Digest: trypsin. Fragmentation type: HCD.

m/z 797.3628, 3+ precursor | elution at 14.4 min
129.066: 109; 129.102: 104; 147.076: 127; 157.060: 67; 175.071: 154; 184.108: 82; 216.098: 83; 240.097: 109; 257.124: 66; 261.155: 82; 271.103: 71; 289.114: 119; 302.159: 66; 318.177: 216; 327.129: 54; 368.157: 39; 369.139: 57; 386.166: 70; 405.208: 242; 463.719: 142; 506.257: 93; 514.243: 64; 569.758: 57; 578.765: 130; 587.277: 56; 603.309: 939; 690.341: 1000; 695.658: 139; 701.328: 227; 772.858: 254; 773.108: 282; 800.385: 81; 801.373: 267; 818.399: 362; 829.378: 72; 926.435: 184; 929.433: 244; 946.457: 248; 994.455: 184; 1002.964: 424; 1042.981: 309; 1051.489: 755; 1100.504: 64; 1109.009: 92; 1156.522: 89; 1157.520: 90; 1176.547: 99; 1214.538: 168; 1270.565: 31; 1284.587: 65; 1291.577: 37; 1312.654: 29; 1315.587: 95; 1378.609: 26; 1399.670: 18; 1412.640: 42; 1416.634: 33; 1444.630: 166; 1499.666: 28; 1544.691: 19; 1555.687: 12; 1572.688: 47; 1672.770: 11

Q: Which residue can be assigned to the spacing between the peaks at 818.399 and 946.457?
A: The residue matching the gap of 128.058 is glutamine (Q), residue mass 128.059.

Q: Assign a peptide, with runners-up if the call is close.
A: SSNPPARSQSSDTEQQSPTSGGGK (99%)

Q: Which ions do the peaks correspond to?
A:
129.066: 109 ?; 129.102: 104 y1-18; 147.076: 127 a2; 157.060: 67 b2-18; 175.071: 154 b2; 184.108: 82 ?; 216.098: 83 SQ internal; 240.097: 109 ?; 257.124: 66 QQ internal; 261.155: 82 y3; 271.103: 71 b3-18; 289.114: 119 b3; 302.159: 66 y7^2; 318.177: 216 y4; 327.129: 54 ?; 368.157: 39 b4-18; 369.139: 57 b4-17; 386.166: 70 b4; 405.208: 242 y5; 463.719: 142 ?; 506.257: 93 y6; 514.243: 64 ?; 569.758: 57 ?; 578.765: 130 ?; 587.277: 56 ?; 603.309: 939 y7; 690.341: 1000 y8; 695.658: 139 ?; 701.328: 227 y21^3; 772.858: 254 ?; 773.108: 282 ?; 800.385: 81 y9-18; 801.373: 267 y9-17; 818.399: 362 y9; 829.378: 72 ?; 926.435: 184 ?; 929.433: 244 y10-17; 946.457: 248 y10; 994.455: 184 ?; 1002.964: 424 y20^2; 1042.981: 309 y21-17^2; 1051.489: 755 y21^2; 1100.504: 64 ?; 1109.009: 92 ?; 1156.522: 89 ?; 1157.520: 90 ?; 1176.547: 99 y12; 1214.538: 168 b12; 1270.565: 31 ?; 1284.587: 65 ?; 1291.577: 37 y13; 1312.654: 29 ?; 1315.587: 95 b13; 1378.609: 26 y14; 1399.670: 18 ?; 1412.640: 42 ?; 1416.634: 33 a14; 1444.630: 166 b14; 1499.666: 28 ?; 1544.691: 19 a15; 1555.687: 12 ?; 1572.688: 47 b15; 1672.770: 11 ?